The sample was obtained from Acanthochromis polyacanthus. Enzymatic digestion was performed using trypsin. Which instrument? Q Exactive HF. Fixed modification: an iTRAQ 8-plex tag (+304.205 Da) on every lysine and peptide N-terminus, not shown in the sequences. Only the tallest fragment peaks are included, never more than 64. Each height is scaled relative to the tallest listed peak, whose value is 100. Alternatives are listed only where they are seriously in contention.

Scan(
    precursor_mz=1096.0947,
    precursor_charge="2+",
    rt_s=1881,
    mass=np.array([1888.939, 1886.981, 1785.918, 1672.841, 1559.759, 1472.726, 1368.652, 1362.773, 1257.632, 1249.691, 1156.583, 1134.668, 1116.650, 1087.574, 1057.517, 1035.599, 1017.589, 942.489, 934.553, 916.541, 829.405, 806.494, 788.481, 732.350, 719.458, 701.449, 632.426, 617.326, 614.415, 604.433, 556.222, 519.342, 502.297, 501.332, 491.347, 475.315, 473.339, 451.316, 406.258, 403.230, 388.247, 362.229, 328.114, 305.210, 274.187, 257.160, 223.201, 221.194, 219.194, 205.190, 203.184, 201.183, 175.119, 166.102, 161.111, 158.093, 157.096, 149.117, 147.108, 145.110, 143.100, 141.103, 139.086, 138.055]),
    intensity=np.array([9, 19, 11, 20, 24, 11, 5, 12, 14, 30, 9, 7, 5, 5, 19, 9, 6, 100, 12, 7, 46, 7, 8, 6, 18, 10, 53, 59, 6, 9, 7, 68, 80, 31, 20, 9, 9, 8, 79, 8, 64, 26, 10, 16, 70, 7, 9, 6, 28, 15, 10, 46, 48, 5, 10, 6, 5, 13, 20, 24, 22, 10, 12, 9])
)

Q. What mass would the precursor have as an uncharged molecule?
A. A neutral mass of 2190.175 Da follows from (m/z − 1.00728) × 2.

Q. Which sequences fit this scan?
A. TILSSQTVDLPDDVEVR (99%)

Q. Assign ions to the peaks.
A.
ion	m/z
y1-17	158.093
y1	175.119
y2-17	257.160
y2	274.187
intact tag	305.210
internal PDD	328.114
y3	403.230
b1	406.258
a2	491.347
b2-18	501.332
y4	502.297
b2	519.342
internal PDDVE	556.222
a3	604.433
b3-18	614.415
y5	617.326
b3	632.426
b4-18	701.449
b4	719.458
y6	732.350
b5-18	788.481
b5	806.494
y7	829.405
b6-18	916.541
b6	934.553
y8	942.489
b7-18	1017.589
b7	1035.599
y9	1057.517
parent-17^2+	1087.574
b8-18	1116.650
b8	1134.668
y10	1156.583
b9	1249.691
y11	1257.632
b10	1362.773
y12-17	1368.652
y13	1472.726
y14	1559.759
y15	1672.841
y16	1785.918

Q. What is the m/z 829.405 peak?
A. m/z 829.405 = y7; the last 7 residues (PDDVEVR), charge 1+.